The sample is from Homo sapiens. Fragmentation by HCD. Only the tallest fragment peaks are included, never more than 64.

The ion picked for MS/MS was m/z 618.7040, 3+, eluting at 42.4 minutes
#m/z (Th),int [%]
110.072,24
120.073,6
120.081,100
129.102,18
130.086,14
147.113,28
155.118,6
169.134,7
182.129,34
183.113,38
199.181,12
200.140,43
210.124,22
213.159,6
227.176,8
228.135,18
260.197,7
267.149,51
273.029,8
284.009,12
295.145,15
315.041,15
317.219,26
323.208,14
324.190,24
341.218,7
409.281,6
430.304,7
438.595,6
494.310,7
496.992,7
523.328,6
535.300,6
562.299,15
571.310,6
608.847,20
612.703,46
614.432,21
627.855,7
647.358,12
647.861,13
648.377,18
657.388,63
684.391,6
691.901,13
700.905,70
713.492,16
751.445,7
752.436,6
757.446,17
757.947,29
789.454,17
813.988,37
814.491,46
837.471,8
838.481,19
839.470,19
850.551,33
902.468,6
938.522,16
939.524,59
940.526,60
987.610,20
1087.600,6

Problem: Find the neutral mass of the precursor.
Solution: Neutral mass: 1853.090 Da; formula: (m/z − 1.00728) × 3.

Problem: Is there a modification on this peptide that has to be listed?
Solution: No, none.

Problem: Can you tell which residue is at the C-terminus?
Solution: That is lysine (K).

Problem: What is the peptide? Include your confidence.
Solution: QVLLSPTQHHVALIGIK - 99%

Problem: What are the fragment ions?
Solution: 110.072 -> imm. H; 129.102 -> y1-H2O; 130.086 -> y1-NH3; 147.113 -> y1; 199.181 -> internal-LL-CO; 200.140 -> a2; 210.124 -> b2-H2O; 213.159 -> internal-VL; 227.176 -> internal-LL; 228.135 -> b2; 260.197 -> y2; 317.219 -> y3; 323.208 -> b3-H2O; 324.190 -> b3-NH3; 341.218 -> b3; 430.304 -> y4; 494.310 -> y9++; 523.328 -> b5-H2O; 562.299 -> b10-H2O++; 571.310 -> b10++; 612.703 -> p-H2O+++; 647.358 -> b12-H2O++; 647.861 -> b12-H2O++ isotope; 648.377 -> y12-H2O++; 657.388 -> y12++; 691.901 -> y13-H2O++; 700.905 -> y13++; 713.492 -> y7; 757.446 -> y14++; 757.947 -> y14++ isotope; 813.988 -> y15++; 814.491 -> y15++ isotope; 850.551 -> y8; 987.610 -> y9

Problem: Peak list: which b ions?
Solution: b2, b3 and b10.

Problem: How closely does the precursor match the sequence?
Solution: The mass error is +0.8 ppm, as the calculated m/z is 618.7035.

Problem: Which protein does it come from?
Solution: Nuclear pore complex protein Nup88 (NUP88, Q99567), residues 113 to 129.

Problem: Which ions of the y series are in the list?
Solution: y1, y2, y3, y4, y7, y8, y9, y12, y13, y14 and y15.